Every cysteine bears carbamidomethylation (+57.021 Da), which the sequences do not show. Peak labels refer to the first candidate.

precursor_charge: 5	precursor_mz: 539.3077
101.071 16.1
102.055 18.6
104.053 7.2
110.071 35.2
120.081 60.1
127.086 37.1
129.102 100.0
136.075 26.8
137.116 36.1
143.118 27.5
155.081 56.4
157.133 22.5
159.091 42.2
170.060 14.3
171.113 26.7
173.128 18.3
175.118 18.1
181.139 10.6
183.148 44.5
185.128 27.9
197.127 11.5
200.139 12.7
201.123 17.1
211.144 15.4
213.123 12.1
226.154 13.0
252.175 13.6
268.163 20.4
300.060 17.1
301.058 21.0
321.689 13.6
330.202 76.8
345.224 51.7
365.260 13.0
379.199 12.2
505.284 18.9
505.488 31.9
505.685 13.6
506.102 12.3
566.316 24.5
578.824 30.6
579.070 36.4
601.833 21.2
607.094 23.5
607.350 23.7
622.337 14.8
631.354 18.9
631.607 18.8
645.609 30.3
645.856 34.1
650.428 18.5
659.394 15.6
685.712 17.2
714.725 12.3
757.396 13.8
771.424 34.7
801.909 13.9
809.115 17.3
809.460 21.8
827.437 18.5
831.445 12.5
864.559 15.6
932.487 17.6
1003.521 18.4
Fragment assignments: 175.118 [y1 +R], 345.224 [y3 +GL], 659.394 [y5 +WK], 330.202 [y5++], 831.445 [y7 +GD], 932.487 [y8 +T], 1003.521 [y9 +A], 566.316 [y10++ +K], 601.833 [y11++ +A], 801.909 [y15++], 685.712 [y19+++], 714.725 [y20+++ +S], 771.424 [y22+++ +GL], 809.115 [y23+++ +L], 505.284 [y24^5 +P], 171.113 [b2 +IG], 268.163 [b3 +P], 321.689 [y5-NH3++], 757.396 [y6-NH3], 379.199 [y6-NH3++], 143.118 [a2], 159.091 [immonium W], 505.488 [y24^5 M+1], 505.685 [y24^5 M+2]
Proposed sequence: IGPLGLSPKKVGDDIAKATGDWKGLR
Estimated probability: 0.99
Elemental formula: C121H202N34O35 | Calculated mass: 2691.5072 Da | Matched intensity: 37% | Source protein: Large ribosomal subunit protein uL11 (RPL12, P30050) | Protein positions: 32-57

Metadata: This sample is of Homo sapiens origin. Sample conditions: material: cell lysate; method: SILAC, Q Exactive; silac pair: MCF-10A vs MCF-7. Proteolysis was carried out with trypsin. Fragmentation = HCD.